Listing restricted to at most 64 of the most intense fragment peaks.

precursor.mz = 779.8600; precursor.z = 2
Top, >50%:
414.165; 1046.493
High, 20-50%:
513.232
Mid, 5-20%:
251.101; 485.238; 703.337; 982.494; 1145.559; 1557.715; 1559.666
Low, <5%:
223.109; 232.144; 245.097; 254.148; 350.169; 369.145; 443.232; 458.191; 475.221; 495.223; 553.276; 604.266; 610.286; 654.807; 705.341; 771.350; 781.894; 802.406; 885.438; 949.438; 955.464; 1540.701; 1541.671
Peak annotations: 232.144 -> y2 +GR | 475.221 -> y4 +QD | 604.266 -> y5 +E | 703.337 -> y6 +V | 802.406 -> y7 +V | 949.438 -> y8 +M[Oxidation] | 1046.493 -> y9 +P | 1145.559 -> y10 +V | 654.807 -> y11^2+ +Y | 251.101 -> b2 +SY | 414.165 -> b3 +Y | 513.232 -> b4 +V | 610.286 -> b5 +P | 955.464 -> b8 +M[Oxidation]VV | 458.191 -> y4-NH3 | 885.438 -> y8-CH4SO | 982.494 -> y9-CH4SO | 495.223 -> b4-H2O | 223.109 -> a2 | 485.238 -> a4 | 771.350 -> precursor-NH3^2+ | 245.097 -> PM[Oxidation] internal | 443.232 -> VPM[Oxidation]V internal
Putative peptide: SYYVPM[Oxidation]VVEQDGR
Confidence: near certain
Chemical formula: C68H103N17O23S
Monoisotopic mass: 1557.7133 Da
Bond coverage: 9 of 12
Protein's organism: Akkermansia muciniphila
Peptide ends: one end was not made by the enzyme
Order not shown by the fragments: S1-Y2, Q10-D11, G12-R13

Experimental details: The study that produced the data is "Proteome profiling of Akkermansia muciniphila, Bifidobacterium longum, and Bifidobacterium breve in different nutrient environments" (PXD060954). Sample organism: Akkermansia muciniphila ATCC BAA-835. Sample conditions: strain: ATCC BAA-835; treatment: monoculture; medium: BHI base medium; material: cell pellet; time: 24 h. The digesting enzyme was trypsin. Instrument: timsTOF Pro.